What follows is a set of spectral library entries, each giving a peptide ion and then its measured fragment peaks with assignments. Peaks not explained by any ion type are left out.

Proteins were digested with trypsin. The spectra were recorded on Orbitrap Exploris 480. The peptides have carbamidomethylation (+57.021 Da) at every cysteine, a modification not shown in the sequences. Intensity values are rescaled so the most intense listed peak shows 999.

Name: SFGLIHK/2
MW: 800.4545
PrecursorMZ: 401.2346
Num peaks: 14
110.0712 183 immonium H
120.0807 334 immonium F
129.1022 381 y1-H2O
130.0862 115 y1-NH3
147.1127 251 y1
207.1129 999 a2
235.1079 121 b2
266.1614 85 y2-H2O
284.1716 195 y2
357.7180 140 y6++
397.2560 71 y3
421.2558 126 internal GLIH
567.3607 734 y5
801.4592 70 precursor
P(correct): 99%

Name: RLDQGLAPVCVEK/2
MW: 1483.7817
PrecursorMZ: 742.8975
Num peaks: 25
129.1022 49 y1-H2O
130.0862 33 y1-NH3
133.0430 41 immonium C(cam)
147.1127 60 y1
258.1453 58 y2-H2O
276.1557 57 y2
357.1591 32 internal PVC
375.2237 34 y3
385.2196 64 b3
535.2543 69 y4
683.3827 77 b6
726.4255 47 a7
731.3749 87 y6
754.4200 367 b7
851.4719 45 b8
922.5467 101 a9
950.5416 210 b9
1082.5778 31 a10
1100.5804 23 y10
1110.5720 162 b10
1181.6456 144 a11
1209.6412 90 b11
1310.6918 47 a12
1338.6849 125 b12
1484.7880 999 precursor
P(correct): 99%

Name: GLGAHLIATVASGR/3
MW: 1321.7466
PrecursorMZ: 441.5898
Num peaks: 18
110.0712 138 immonium H
143.1178 684 a2
171.1127 336 b2
175.1190 169 y1
266.1253 210 internal GAH
319.1724 303 y3
379.2086 161 internal LGAH
390.2095 999 y4
489.2778 373 y5
549.3142 259 b6
590.3251 208 y6
634.4038 144 a7
661.3624 197 y7
662.4048 179 b7
733.4346 237 b8
774.4460 314 y8
816.4714 370 b9-H2O
887.5309 237 y9
P(correct): 99%